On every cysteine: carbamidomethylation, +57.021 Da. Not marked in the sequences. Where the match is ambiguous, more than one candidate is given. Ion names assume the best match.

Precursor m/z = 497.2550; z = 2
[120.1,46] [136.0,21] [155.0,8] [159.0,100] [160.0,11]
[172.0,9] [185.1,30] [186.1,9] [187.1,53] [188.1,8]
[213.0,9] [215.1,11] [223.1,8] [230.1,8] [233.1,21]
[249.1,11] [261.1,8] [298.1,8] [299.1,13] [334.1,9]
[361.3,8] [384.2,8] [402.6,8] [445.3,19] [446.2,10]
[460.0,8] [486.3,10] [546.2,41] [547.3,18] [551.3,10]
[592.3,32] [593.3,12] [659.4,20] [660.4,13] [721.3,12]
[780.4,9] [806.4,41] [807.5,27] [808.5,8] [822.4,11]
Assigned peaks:
  120.1 immonium F
  592.3 y4
  185.1 y1
  445.3 y3
  593.3 y4 isotope
  721.3 y5
  822.4 y6
  172.0 b2
  298.1 y2
  361.3 y5 2+
  155.0 b2-NH3
  384.2 b4-H2O
Top hit: GNTEFFIR(+10.01)
Confidence in the match: confident
Modified residues: a heavy SILAC label on R8 | Elemental formula: C39[13C]6H66N8[15N]4O13 | Backbone bonds with an ion: 6 of 7 | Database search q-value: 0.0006 | Species: Saccharomyces cerevisiae | Observed mass: 992.495 Da | Residues the ladder does not order: G1-N2

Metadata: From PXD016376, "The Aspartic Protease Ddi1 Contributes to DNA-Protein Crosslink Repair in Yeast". Biological source: Saccharomyces cerevisiae. Conditions of this sample: material: chromatin fraction. The digesting enzyme was trypsin. Acquisition details: instrument Orbitrap Fusion, fragmentation HCD. Fragment tolerance: 0.5 m/z.